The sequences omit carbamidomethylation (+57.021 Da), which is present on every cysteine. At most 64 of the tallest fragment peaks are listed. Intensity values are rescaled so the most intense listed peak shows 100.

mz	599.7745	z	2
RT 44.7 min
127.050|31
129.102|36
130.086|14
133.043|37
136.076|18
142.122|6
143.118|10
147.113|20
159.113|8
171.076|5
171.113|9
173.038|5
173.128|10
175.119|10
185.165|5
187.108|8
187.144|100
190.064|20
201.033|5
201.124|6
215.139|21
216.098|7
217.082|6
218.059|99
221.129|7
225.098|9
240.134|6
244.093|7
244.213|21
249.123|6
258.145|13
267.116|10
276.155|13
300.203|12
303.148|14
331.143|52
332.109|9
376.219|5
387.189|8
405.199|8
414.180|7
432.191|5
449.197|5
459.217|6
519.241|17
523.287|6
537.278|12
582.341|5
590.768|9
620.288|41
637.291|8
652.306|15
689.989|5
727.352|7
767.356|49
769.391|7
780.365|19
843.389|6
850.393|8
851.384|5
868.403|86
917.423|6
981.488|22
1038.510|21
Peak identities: 147.113 y1 +K; 276.155 y2 +E; 405.199 y3 +E; 519.241 y4 +N; 620.288 y5 +T; 767.356 y6 +F; 868.403 y7 +T; 981.488 y8 +L; 1038.510 y9 +G; 218.059 b2 +CG; 331.143 b3 +L; 432.191 b4 +T; 129.102 y1-H2O; 130.086 y1-NH3; 258.145 y2-H2O; 387.189 y3-H2O; 850.393 y7-H2O; 851.384 y7-NH3; 414.180 b4-H2O; 133.043 a1; 190.064 a2; 303.148 a3; 590.768 p-H2O++; 143.118 int GL-CO; 171.113 int GL; 187.144 int LT-CO; 215.139 int LT; 216.098 int TN; 221.129 int TF-CO; 244.093 int NE; 249.123 int TF
Proposed peptide: CGLTFTNEEK [high, 99%]
Mods: only the fixed ones
Molecular formula: C50H79N13O19S
Calculated mass: 1197.5336 Da
Precursor mass error: +0.7 ppm
Explained intensity: 72%
Backbone bonds with an ion: 9 of 9
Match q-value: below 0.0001
Source protein: Antigenic protein P1 (EHI_015380, P20302)
Observed mass: 1197.534 Da
Another precursor seems to contribute: TDDVM[Oxidation]VFTQK, 2+, precursor 600.29. Ions: 217.082 b2; 332.109 b3; 376.219 y3; 523.287 y4; 769.391 y6

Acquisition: Species: Entamoeba histolytica HM-1:IMSS. Conditions of this sample: strain: HM-1:IMSS; material: trophozoites; genotype: HA-EhRacM overexpression; treatment: DSP crosslinking; medium: BIS medium; extract: anti-HA co-immunoprecipitation eluate. Proteins were proteolysed with trypsin. Instrument: Orbitrap Fusion Lumos.